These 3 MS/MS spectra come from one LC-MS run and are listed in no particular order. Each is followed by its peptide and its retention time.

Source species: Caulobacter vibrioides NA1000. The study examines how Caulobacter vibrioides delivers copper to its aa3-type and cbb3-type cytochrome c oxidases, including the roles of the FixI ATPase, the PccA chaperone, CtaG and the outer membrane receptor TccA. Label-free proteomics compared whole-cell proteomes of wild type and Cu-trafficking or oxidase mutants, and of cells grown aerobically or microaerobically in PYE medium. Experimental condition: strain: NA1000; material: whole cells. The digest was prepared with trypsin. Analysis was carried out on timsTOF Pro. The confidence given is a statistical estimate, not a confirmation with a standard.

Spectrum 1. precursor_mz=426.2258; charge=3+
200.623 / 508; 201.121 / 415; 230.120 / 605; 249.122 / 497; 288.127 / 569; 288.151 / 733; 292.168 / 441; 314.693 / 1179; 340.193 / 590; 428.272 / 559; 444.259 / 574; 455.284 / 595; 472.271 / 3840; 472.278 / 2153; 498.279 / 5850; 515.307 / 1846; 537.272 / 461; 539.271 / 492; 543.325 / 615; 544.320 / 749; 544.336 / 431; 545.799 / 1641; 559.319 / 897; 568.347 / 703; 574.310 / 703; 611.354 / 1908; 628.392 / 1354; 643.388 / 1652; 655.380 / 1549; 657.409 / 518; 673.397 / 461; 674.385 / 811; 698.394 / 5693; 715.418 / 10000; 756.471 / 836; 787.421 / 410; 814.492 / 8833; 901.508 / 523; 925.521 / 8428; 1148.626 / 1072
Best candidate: EGFEVSISRPR
P(correct): 0.99
Fragment ions: [(428.272, "y3"), (515.307, "y4"), (628.392, "y5"), (314.693, "y5²⁺"), (715.418, "y6"), (814.492, "y7"), (472.271, "y8²⁺"), (545.799, "y9²⁺"), (574.310, "y10²⁺"), (498.279, "y4-NH3"), (611.354, "y5-NH3"), (698.394, "y6-NH3"), (925.521, "y8-H2O"), (201.121, "int. SI"), (444.259, "int. SISR")]
RT: 29.3 min

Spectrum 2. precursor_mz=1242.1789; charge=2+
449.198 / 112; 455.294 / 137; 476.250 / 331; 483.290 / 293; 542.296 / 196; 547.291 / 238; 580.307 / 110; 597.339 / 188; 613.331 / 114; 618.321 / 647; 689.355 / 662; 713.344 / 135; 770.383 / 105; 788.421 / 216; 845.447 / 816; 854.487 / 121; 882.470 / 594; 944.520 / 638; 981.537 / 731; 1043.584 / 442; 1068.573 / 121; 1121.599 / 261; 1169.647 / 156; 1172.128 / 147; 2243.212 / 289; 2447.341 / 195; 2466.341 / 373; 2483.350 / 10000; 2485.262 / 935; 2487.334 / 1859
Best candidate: AAVLGANDGIVSTASLVVGVAAAEATR
P(correct): 0.99
Fragment ions: [(476.250, "y4"), (547.291, "y5"), (618.321, "y6"), (689.355, "y7"), (788.421, "y8"), (845.447, "y9"), (944.520, "y10"), (1043.584, "y11"), (1121.599, "y24²⁺"), (483.290, "b6"), (597.339, "b7"), (882.470, "b10"), (981.537, "b11"), (1068.573, "b12"), (580.307, "b7-NH3"), (2483.350, "parent")]
RT: 45.8 min

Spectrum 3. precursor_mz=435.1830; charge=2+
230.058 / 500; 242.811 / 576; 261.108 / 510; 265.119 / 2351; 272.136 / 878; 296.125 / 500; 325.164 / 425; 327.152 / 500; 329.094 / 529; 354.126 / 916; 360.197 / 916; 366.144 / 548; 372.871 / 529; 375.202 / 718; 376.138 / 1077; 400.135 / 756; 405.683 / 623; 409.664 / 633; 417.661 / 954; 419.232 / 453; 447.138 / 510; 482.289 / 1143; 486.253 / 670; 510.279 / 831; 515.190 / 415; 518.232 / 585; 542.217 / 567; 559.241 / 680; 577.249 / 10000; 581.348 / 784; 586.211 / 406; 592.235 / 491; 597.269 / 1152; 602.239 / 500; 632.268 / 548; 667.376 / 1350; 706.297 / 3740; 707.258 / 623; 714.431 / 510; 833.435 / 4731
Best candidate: YEC(cam)GANR
P(correct): 0.98
Fragment ions: [(360.197, "y3"), (577.249, "y5"), (706.297, "y6"), (272.136, "y2-NH3"), (265.119, "a2")]
RT: 10.2 min